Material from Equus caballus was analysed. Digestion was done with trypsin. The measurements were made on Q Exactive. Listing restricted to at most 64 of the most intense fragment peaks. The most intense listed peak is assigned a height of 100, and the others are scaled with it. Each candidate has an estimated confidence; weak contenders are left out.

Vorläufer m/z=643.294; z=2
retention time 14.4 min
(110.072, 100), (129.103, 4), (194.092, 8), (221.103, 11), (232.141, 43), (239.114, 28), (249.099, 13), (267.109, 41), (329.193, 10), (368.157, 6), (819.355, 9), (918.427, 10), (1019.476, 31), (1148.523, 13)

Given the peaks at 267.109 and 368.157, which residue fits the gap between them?
gap=101.048; residue=threonine (T); residue mass=101.048

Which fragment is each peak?
y2 232.141
y7 819.355
y8 918.427
y9 1019.476
y10 1148.523
b2 267.109
b3 368.157
b2-H2O 249.099
a2 239.114
immonium H 110.072

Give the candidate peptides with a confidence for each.
HQ[Deamidated]TVEQNTDGR
Reliability: very high

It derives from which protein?
Serotransferrin (TF, P27425), residues 562 to 572.

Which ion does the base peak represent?
m/z 110.072 is labelled immonium H, which refers to the immonium ion of histidine.